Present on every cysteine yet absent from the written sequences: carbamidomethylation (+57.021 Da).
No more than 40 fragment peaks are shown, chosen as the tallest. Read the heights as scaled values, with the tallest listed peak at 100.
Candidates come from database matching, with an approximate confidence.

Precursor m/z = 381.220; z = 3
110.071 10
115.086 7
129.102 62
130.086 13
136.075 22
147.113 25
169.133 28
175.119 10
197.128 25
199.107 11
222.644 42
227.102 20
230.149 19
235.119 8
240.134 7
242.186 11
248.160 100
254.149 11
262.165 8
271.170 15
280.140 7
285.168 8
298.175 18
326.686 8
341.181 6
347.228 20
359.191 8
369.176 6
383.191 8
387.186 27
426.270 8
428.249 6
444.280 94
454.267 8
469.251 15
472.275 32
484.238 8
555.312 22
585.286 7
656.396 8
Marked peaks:
  248.160 y2
  444.280 y4
  129.102 y1-H2O
  222.644 y4²⁺
  472.275 b4
  169.133 internal-PV-CO
  147.113 y1
  197.128 internal-PV
  555.312 y5-H2O
  227.102 internal-PE
  347.228 y3
  230.149 y2-H2O
  298.175 internal-PVT
  130.086 y1-NH3
  242.186 b2
  199.107 internal-TP
  359.191 internal-KET
  326.686 y6-H2O²⁺
  285.168 b5²⁺
  426.270 y4-H2O
  454.267 b4-H2O
  341.181 internal-KET-H2O
Sequence: LKETPEPVTK
Est. probability: 99%
Could also be: none in contention
Modifications: none
Theoretical neutral mass: 1140.6390 Da

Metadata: The sample is from Homo sapiens. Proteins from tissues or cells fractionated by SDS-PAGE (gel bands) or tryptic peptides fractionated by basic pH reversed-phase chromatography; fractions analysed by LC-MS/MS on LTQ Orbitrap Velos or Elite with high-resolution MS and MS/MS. Experimental condition: clinical group: histologically normal; time: adult; material: ovary; extract: basic reversed-phase peptide fractionation; method: basic reversed-phase fractionation, LTQ Orbitrap Elite; fraction: 15. Protease: trypsin. For these spectra the fragmentation method was HCD.